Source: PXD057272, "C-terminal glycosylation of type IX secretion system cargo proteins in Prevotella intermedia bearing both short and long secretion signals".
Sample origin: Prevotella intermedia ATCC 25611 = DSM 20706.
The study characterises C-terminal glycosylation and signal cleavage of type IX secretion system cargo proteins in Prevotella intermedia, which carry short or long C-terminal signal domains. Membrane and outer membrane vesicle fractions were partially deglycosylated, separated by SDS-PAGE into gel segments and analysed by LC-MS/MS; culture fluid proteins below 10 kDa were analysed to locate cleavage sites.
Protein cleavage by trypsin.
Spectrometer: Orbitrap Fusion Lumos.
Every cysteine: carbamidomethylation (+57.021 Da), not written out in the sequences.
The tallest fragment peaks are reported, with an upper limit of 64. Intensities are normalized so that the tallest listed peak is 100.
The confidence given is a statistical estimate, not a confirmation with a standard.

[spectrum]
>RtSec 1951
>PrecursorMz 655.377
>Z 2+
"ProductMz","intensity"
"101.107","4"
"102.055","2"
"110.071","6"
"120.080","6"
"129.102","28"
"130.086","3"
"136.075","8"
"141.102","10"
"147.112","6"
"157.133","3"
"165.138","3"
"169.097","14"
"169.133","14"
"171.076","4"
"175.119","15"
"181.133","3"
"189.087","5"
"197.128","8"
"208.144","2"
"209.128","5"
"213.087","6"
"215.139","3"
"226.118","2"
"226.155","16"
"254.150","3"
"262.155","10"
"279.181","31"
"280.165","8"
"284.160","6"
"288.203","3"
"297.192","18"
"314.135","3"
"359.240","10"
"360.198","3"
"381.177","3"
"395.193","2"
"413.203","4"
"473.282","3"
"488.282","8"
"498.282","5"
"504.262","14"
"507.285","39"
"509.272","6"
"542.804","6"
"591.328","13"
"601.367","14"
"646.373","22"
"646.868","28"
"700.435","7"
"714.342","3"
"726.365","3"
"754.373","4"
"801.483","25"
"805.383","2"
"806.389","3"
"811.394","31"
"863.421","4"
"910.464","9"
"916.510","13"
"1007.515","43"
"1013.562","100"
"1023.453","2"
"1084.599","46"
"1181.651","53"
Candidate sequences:
1. KPAPDTVIEALR: 99%
PTMs: none | Calculated monoisotopic mass: 1308.7402 Da | Intensity explained: 69% | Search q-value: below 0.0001
Peak assignments:
101.11: a1
102.06: immonium E
141.10: internal-PA-CO
169.10: internal-PA
175.12: y1
208.14: b2-H2O
209.13: b2-NH3
213.09: internal-PD
226.16: b2
279.18: b3-H2O
280.17: b3-NH3
288.20: y2
297.19: b3
314.14: internal-PDT
359.24: y3
381.18: internal-PAPD
413.20: internal-PDTV
488.28: y4
498.28: y9-H2O++
507.29: y9++
509.27: b5
542.80: y10++
591.33: y11++
601.37: y5
646.37: precursor-H2O++
646.87: precursor-NH3++
700.44: y6
801.48: y7
916.51: y8
1013.56: y9
1084.60: y10
1181.65: y11
Likely also present: STIPVGYTESVR [z=2] - b2 189.09, y6 754.37, y7 811.39, y8 910.46, y9 1007.52